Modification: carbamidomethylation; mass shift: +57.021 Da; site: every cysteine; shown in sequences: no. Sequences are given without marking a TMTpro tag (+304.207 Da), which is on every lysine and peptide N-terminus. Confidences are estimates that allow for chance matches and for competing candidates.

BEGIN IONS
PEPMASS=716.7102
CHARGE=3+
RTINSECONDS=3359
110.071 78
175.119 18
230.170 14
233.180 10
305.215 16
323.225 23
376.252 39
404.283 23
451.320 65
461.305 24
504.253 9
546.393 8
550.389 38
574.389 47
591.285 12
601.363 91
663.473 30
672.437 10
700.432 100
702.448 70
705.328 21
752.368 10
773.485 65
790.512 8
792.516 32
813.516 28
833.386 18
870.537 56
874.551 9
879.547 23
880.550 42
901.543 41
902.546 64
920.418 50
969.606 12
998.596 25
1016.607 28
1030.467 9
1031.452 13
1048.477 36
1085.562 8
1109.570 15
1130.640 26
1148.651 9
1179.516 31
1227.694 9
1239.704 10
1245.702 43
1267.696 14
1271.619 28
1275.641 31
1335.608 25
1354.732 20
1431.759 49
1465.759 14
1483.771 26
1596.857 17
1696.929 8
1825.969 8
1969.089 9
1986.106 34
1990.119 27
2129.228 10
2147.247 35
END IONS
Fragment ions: y1+ (175.12), y5+ (504.25), y6+ (591.29), y7+ (705.33), y8+ (833.39), y9+ (920.42), y10+ (1048.48), y11+ (1179.52), y13+ (1335.61), b1+ (376.25), b3+ (601.36), b4+ (700.43), b5+ (813.52), b6+ (870.54), b7+ (969.61), y10-H2O+ (1030.47), y10-NH3+ (1031.45), a4+ (672.44), cleaved tag (305.22)
Match: APQVIGVMQSQNSSAGNR - near certain, 99%
Molecular formula: C82[13C]7H151N27[15N]2O30S | Theoretical neutral mass: 2147.1078 Da | Intensity explained: 33% | Backbone bonds with an ion: 13 of 17 | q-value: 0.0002 | Precursor neutral mass: 2147.109 Da | Order not shown by the fragments: P2-Q3, S14-N17
Probably mixed in: VGLQAQPMHSELVK [z=3] - y1+ (451.32), b2+ (461.31), y2+ (550.39), b3+ (574.39), y3+ (663.47), b4+ (702.45), b5+ (773.49), y4+ (792.52), y5+ (879.55), b6+ (901.54), b7+ (998.60), y6+ (1016.61)

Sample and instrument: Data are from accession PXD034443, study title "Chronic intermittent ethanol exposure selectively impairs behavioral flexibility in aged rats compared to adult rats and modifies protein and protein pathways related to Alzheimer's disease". The sample analysed here came from Rattus norvegicus. Sample details: material: hippocampus; time: aged (70 weeks old at start); tmt mix: ethanol gavage and water gavage rats; fraction: 8. Digestion was done with trypsin. Spectra were acquired on Q Exactive HF.